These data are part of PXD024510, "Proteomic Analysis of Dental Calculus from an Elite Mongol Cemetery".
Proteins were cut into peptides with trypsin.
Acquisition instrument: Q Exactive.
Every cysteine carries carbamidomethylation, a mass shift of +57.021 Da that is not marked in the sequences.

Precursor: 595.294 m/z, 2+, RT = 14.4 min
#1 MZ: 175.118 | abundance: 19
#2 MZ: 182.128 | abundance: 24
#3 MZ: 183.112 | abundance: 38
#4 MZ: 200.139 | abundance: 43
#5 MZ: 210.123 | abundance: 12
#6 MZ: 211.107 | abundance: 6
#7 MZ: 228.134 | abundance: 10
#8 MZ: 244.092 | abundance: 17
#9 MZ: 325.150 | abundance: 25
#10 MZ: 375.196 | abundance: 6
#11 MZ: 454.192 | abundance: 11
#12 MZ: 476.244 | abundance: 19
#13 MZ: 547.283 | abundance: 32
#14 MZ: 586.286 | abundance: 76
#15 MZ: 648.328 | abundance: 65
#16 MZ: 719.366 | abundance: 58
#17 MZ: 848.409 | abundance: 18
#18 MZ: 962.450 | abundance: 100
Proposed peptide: QVNEATATAER (0.99)
Mods: none
Formula: C47H80N16O20
Monoisotopic mass: 1188.5735 Da
Matched intensity: 89%
Cleavages seen: 8 of 10
Ion assignments: y9 962.45, parent-H2O 2+ 586.29, y6 648.33, y7 719.37, a2 200.14, y5 547.28, b3-NH3 325.15, y1 175.12, y4 476.24, y8 848.41, int(NE) 244.09, b2-H2O 210.12, b4-NH3 454.19, b2 228.13, y3 375.20, b2-NH3 211.11